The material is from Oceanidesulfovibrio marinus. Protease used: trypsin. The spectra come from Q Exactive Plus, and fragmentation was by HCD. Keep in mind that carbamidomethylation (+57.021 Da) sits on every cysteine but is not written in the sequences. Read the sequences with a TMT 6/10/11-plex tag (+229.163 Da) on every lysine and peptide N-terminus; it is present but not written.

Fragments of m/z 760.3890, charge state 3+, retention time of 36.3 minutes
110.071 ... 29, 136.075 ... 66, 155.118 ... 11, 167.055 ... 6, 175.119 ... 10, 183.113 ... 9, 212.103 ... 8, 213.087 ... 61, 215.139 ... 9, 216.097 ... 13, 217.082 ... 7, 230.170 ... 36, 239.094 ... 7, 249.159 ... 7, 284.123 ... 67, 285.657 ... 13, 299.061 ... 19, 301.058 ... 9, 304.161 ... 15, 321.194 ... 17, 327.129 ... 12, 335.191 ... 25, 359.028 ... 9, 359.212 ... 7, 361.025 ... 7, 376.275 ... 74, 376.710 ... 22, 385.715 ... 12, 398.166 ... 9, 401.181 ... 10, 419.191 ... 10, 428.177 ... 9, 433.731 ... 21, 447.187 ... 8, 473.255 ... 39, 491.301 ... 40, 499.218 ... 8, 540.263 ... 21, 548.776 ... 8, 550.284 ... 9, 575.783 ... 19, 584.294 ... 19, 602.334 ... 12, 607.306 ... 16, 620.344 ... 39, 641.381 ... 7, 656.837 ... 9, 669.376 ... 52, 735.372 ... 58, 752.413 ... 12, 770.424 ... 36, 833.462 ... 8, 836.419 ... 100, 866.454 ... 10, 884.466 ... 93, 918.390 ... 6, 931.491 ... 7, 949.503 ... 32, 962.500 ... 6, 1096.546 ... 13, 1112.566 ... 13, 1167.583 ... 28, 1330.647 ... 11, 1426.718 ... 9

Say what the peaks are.
y1 +K (376.275); y2 +D (491.301); y3 +E (620.344); y4 +D (735.372); y5 +T (836.419); y6 +L (949.503); y7 +Y (1112.566); b1 +E (359.212); b2 +N (473.255); b4 +PV (669.376); b5 +T (770.424); b6 +N (884.466); b8 +PD (1096.546); b9 +A (1167.583); b10 +Y (1330.647); y3-H2O (602.334); y6-H2O (931.491); b5-H2O (752.413); b6-H2O (866.454); a4 (641.381); NP internal (212.103); PD internal (213.087); LT internal (215.139); TN internal (216.097); TD internal (217.082); PDA internal (284.123); NPD internal (327.129); NPDA internal (398.166); TNPD internal (428.177); PDAY internal (447.187); imm. Y (136.075); intact tag (230.170)

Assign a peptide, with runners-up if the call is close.
ENPVTNPDAYLTDEDK (99%)

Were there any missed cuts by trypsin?
None.

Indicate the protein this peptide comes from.
Carrier domain-containing protein (E8L03_10420, A0ABX6NFG6), residues 680 to 695 (not unique: other genes encoding it, 1).

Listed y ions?
y1, y2, y3, y4, y5, y6 and y7.

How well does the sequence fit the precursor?
Expected m/z 760.3863; deviation +3.6 ppm.